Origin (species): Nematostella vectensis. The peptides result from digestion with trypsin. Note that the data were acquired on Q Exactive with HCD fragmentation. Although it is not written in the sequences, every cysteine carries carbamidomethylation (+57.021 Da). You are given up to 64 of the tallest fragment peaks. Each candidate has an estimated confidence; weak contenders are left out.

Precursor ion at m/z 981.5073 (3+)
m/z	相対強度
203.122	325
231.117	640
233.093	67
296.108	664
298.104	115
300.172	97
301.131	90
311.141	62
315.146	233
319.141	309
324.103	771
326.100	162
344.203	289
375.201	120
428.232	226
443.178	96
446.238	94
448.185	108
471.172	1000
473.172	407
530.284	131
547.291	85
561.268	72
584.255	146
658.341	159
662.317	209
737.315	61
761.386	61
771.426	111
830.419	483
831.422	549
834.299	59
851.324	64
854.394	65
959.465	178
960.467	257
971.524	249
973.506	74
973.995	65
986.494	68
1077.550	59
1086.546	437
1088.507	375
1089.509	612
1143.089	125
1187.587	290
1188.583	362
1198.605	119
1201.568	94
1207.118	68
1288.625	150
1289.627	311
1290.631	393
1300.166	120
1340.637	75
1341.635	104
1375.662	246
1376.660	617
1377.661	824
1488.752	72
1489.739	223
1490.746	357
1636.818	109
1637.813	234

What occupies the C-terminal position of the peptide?
It is histidine (H).

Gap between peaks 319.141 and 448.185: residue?
Taking the difference yields 129.044, in agreement with glutamate (E), residue mass 129.043.

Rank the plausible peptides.
VMIWQIPEHGLHSNISEPLVTLEYH
Reliability: 0.99

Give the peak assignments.
203.122 (a2), 231.117 (b2), 301.131 (y2-H2O), 319.141 (y2), 344.203 (b3), 428.232 (internal IWQ), 448.185 (y3), 530.284 (b4), 561.268 (y4), 658.341 (b5), 662.317 (y5), 761.386 (y6), 771.426 (b6), 971.524 (y8), 986.494 (b17(2+)), 1086.546 (y19(2+)), 1143.089 (y20(2+)), 1198.605 (y21-NH3(2+)), 1207.118 (y21(2+)), 1300.166 (y22(2+))